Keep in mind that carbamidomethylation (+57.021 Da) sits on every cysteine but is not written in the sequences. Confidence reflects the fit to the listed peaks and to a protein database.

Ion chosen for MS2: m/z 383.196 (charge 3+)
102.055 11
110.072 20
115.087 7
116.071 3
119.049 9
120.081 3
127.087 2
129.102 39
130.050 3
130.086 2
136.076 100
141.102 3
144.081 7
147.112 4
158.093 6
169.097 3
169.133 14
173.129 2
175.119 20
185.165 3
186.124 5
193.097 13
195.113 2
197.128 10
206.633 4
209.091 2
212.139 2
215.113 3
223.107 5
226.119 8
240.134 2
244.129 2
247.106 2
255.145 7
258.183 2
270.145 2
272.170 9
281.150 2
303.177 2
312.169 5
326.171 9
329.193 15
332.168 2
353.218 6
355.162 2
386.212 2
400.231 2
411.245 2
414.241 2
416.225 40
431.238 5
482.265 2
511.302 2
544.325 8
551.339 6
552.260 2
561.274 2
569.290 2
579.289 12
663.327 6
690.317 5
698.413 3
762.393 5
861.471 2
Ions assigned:
| m/z | ion |
|---|---|
| 175.119 | y1 |
| 272.170 | y2 |
| 329.193 | y3 |
| 416.225 | y4 |
| 579.289 | y5 |
| 244.129 | b2 |
| 569.290 | b5 |
| 158.093 | y1-NH3 |
| 255.145 | y2-NH3 |
| 312.169 | y3-NH3 |
| 561.274 | y5-H2O |
| 690.317 | y6-H2O |
| 226.119 | b2-H2O |
| 169.133 | int PV-CO |
| 197.128 | int PV |
| 326.171 | int PVE |
| 102.055 | imm E |
| 136.076 | imm Y |
Best hit: DKPVEYSGPR
Estimated confidence: almost certain
Also possible: none
Modified residues: none
Chemical formula: C50H78N14O17
Theoretical neutral mass: 1146.5669 Da
Explained intensity: 57%
Protein match: Protein disulfide-isomerase (NCU09223, Q7S399)
Residues: 442-451
Precursor neutral mass: 1146.566 Da

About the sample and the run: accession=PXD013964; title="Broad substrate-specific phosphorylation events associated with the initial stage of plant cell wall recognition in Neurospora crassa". The sample comes from Neurospora crassa. Sample details: strain: FGSC 2489; genotype: wild type; medium: Vogel's salts, pre-grown on 2% sucrose; treatment: glucomannodextrins; dose: 2 mM; time: 2 minute. The protein sample was treated with trypsin for digestion. Run on Q Exactive.